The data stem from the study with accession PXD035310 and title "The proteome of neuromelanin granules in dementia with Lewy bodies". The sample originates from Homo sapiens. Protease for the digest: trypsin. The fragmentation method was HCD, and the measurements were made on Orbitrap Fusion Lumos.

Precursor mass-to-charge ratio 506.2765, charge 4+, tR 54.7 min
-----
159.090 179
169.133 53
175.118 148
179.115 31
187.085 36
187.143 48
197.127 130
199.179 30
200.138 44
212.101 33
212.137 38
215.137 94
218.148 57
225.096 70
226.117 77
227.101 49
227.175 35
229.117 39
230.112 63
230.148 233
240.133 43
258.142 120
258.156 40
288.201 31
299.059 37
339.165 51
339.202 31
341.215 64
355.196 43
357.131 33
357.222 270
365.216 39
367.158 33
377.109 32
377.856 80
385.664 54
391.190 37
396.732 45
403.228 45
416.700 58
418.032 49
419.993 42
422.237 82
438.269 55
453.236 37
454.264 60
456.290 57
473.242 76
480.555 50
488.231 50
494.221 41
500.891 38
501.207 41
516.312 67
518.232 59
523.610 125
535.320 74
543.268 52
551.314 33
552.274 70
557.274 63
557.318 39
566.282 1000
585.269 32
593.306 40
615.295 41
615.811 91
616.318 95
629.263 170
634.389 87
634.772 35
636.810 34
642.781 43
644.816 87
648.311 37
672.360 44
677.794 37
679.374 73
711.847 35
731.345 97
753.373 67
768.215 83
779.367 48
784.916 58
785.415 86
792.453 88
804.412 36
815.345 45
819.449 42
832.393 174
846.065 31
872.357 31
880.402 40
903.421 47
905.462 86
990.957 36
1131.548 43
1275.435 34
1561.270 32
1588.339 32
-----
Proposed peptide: (cam)-SLPVPQLVPETEDEKKR
Confidence: 70%
Assignments: {"y9(2+)": 566.282, "a2": 230.148, "y1": 175.118, "y13(3+)": 523.610, "b2": 258.142, "y10(2+) isotope": 616.318, "y10(2+)": 615.811, "b7": 792.453, "internal PVPQLV": 634.389, "y7": 905.462, "y13(2+) isotope": 785.415, "internal PVPQ": 422.237, "y9(3+)": 377.856, "internal PVPQL": 535.320, "b6": 679.374, "internal QLV": 341.215, "y9-H2O(2+)": 557.274, "b4": 454.264, "y13(2+)": 784.916, "internal VPQL": 438.269, "y11(2+)": 672.360, "y9": 1131.548, "b2-H2O": 240.133, "b3": 355.196, "y7(2+)": 453.236, "y6": 804.412, "b5": 551.314, "internal PQL": 339.202}